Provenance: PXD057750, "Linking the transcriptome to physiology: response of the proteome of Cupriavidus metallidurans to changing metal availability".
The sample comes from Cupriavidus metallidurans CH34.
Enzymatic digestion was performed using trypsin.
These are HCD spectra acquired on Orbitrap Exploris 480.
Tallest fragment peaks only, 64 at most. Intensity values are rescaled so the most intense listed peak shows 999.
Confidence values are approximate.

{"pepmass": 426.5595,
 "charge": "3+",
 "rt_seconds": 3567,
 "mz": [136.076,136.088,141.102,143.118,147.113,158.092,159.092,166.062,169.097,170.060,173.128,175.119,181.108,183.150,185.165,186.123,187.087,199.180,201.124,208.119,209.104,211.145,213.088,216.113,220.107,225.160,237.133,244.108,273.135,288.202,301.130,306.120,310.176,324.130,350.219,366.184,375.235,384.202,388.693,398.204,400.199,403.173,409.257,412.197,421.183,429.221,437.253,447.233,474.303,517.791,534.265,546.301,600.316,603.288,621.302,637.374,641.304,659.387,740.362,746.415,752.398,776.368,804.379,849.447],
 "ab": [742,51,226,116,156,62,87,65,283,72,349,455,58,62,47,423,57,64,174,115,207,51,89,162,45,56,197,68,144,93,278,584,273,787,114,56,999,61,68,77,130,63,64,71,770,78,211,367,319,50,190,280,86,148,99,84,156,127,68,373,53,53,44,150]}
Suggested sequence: GWK[Carbamidomethyl]PDYVSIR
Assignment confidence: 80%
Competing matches: [Carbamidomethyl]-GWKPDYVSIR (confidence 5%)
These differ only in where the modification sits.
Protein's organism: Cupriavidus metallidurans
Neutral mass: 1276.657 Da
Peak annotations, assuming the first: 175.119: y(1), 288.202: y(2), 375.235: y(3), 474.303: y(4), 637.374: y(5), 752.398: y(6), 849.447: y(7), 517.791: y(8)^2, 244.108: b(2), 429.221: b(3), 641.304: b(5), 158.092: y(1)-NH3, 412.197: b(3)-NH3, 216.113: a(2), 398.204: int(K[Carbamidomethyl]PD), 136.076: imm Y, 159.092: imm W